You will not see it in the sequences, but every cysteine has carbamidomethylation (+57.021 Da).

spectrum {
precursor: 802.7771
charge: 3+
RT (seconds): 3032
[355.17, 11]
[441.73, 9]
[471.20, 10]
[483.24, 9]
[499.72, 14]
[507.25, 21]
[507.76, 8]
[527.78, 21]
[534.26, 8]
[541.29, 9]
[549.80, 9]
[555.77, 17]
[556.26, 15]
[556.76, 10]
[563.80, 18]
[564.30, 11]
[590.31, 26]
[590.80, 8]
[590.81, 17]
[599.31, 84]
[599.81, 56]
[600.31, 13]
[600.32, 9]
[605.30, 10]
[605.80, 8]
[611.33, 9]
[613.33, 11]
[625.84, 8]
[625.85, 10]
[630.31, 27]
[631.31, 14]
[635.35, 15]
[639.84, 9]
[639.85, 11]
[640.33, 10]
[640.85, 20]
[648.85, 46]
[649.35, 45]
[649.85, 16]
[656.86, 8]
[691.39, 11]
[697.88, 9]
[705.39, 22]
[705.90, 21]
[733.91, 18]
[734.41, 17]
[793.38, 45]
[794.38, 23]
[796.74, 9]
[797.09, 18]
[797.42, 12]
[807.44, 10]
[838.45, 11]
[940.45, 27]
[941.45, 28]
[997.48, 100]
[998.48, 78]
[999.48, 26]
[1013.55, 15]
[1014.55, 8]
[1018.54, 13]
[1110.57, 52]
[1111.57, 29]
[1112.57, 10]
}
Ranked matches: {"ELKNGRLAMIAVLGFYFQHAK": "99%"}
Mods: none | Calculated monoisotopic mass: 2405.3042 Da | Intensity explained: 57% | Order not shown by the fragments: E1-K3, N4-A8, H19-K21
Fragment matches: {"355.17": "y3", "483.24": "y4", "630.31": "y5", "793.38": "y6", "940.45": "y7", "997.48": "y8", "1110.57": "y9", "605.30": "y10^2", "640.85": "y11^2", "697.88": "y12^2", "1018.54": "y18^2", "441.73": "b8^2", "1013.55": "b9", "507.25": "b9^2", "563.80": "b10^2", "599.31": "b11^2", "648.85": "b12^2", "705.39": "b13^2", "733.91": "b14^2", "807.44": "b15^2", "613.33": "y5-17", "797.09": "parent-18^3", "631.31": "y5 M+1", "794.38": "y6 M+1", "998.48": "y8 M+1", "1014.55": "b9 M+1", "1111.57": "y9 M+1"}

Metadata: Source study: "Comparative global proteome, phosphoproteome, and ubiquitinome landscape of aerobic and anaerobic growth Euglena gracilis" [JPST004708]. The sample under study is from Euglena gracilis. Euglena gracilis cells were grown aerobically in nitrogen-free medium and then shifted to sealed, dark, non-shaken anaerobic incubation for 2 days, to study metabolic adaptation to anoxia. Global proteome, phosphoproteome and ubiquitome were profiled with three biological replicates per condition; these runs are the ubiquitinome (K-GG enriched) set. Sample conditions: strain: NIES-48; material: cells; treatment: aerobic; medium: nitrogen-free modified Cramer-Myers medium pH 3.5; extract: K-epsilon-GG ubiquitin remnant peptide enrichment; method: timsTOF HT, 60 min gradient, DDA. Proteolytic enzyme: trypsin. Fragment masses are of low resolution, good to about 0.5 m/z.